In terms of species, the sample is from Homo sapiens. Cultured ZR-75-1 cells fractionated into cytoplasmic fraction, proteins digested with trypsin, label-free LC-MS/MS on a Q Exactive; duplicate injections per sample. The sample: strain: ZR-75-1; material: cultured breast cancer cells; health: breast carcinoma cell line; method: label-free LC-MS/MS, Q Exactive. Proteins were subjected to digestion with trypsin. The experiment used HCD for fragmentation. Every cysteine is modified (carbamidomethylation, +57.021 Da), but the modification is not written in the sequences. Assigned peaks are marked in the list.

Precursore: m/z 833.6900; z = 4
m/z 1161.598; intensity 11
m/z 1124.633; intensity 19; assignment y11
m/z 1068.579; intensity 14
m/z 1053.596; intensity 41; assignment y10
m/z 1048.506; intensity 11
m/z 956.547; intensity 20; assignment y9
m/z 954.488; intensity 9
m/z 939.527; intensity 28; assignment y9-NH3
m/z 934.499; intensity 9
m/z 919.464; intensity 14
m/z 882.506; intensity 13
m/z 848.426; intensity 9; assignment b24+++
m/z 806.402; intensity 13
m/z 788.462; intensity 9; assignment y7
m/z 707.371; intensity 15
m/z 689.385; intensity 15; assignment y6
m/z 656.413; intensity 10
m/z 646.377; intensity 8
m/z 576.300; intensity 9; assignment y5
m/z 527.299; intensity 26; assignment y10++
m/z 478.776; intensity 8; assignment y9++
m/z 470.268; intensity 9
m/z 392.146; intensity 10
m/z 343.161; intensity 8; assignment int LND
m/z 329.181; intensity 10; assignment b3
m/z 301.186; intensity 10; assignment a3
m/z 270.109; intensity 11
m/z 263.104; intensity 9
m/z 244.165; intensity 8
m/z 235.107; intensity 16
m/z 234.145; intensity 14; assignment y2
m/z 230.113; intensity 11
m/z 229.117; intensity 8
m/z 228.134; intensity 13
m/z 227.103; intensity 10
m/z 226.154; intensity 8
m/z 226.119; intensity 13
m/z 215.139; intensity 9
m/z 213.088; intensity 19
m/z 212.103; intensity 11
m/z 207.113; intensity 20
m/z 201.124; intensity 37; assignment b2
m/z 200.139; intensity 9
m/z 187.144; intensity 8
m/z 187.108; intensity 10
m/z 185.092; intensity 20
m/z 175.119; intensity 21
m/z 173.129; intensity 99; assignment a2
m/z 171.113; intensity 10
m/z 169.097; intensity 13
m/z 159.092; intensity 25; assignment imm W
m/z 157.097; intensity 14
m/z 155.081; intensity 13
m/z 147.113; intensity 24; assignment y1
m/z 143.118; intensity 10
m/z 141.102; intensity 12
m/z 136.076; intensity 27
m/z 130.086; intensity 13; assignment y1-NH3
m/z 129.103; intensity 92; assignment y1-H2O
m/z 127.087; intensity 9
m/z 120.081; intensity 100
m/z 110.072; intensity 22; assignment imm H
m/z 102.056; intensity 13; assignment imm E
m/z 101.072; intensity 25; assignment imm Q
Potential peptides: {"SIQTPQSHGTLTAELWDNKVAPPAVLNDISK at M+1": 0.90}
Chemical formula: C147H236N40O48 | Theoretical neutral mass: 3329.7256 Da | Explained intensity: 49% | Cleavages seen: 10 of 30 | Taxon: Homo sapiens | Observed mass: 3330.731 Da (M+1 peak)